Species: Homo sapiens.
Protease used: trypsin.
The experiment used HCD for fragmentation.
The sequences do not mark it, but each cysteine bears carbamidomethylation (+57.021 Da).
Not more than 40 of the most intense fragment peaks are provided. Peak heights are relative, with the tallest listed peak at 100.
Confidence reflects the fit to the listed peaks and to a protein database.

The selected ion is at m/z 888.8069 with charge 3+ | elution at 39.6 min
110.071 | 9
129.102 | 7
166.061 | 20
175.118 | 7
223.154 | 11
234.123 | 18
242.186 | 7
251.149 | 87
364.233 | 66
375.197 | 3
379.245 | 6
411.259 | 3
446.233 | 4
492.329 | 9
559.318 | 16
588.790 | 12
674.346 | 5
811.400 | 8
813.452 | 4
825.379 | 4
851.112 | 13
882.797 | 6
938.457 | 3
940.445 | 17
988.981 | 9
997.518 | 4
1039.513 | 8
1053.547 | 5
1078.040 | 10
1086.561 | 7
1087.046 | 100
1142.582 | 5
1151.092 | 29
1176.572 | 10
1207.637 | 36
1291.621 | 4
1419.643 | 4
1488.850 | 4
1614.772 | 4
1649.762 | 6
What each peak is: immonium H at 110.07, y1 at 175.12, a2 at 223.15, internal LK at 242.19, b2 at 251.15, b3 at 364.23, y3 at 375.20, internal HLK at 379.25, internal PVTL at 411.26, y4 at 446.23, b4 at 492.33, y5 at 559.32, y10++ at 588.79, y6 at 674.35, y7 at 811.40, b14++ at 813.45, y14++ at 825.38, y22+++ at 851.11, precursor-H2O+++ at 882.80, y16++ at 938.46, y8 at 940.45, y17++ at 988.98, y9 at 1039.51, b18++ at 1053.55, y19-H2O++ at 1078.04, y19++ at 1087.05, y20-NH3++ at 1142.58, y20++ at 1151.09, y10 at 1176.57, y21++ at 1207.64, y12 at 1419.64, b13 at 1488.85, y14 at 1649.76
Hits: {"IHLKPVTLLTEQDHVEHN(+0.98)LAAER": "firm, 99%"}
Modifications: deamidation on N18
Formula: C117H190N34O37
Theoretical neutral mass: 2663.4031 Da
Bond coverage: 17 of 22
Protein match: Acetyl-coenzyme A thioesterase (ACOT12, Q8WYK0)
Residues: 121-143
Precursor neutral mass: 2663.399 Da